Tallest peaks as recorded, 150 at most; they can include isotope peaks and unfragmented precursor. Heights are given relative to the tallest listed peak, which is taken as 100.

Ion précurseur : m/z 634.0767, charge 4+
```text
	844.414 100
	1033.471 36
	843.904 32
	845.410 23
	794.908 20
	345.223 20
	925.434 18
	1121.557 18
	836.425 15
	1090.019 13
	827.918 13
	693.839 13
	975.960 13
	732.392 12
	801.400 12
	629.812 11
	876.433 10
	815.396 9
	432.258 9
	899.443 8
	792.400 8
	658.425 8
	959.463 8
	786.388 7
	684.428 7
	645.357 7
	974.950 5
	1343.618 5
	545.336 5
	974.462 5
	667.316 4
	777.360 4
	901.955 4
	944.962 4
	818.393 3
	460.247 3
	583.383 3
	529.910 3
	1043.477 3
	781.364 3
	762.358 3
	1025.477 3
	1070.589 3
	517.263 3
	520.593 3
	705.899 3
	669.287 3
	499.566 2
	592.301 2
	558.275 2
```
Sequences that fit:
1. KIIIDTYGGWGAHGGGAFSGKDPTK (confidence 0.99)
Molecular formula: C115H173N31O34
Monoisotopic mass: 2532.2761 Da
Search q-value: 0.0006
Stretches of unproven order: K1-I3, G9-W10, G11-A12, G20-K21, D22-K25
Fragment ions: 460.247 (y4); 645.357 (y6); 732.392 (y7); 1121.557 (y12); 629.812 (y13^2+); 693.839 (y15^2+); 815.396 (y17^2+); 843.904 (y18^2+); 925.434 (y19^2+); 975.960 (y20^2+); 1033.471 (y21^2+); 1090.019 (y22^2+); 583.383 (b5); 684.428 (b6); 792.400 (b16^2+); 827.918 (b17^2+); 944.962 (b19^2+)

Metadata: The specimen is from Arabidopsis thaliana. Sample conditions: material: rosette leaf, StrepTactin affinity eluate. Cleavage enzyme: trypsin. The mass spectrometer was Q Exactive.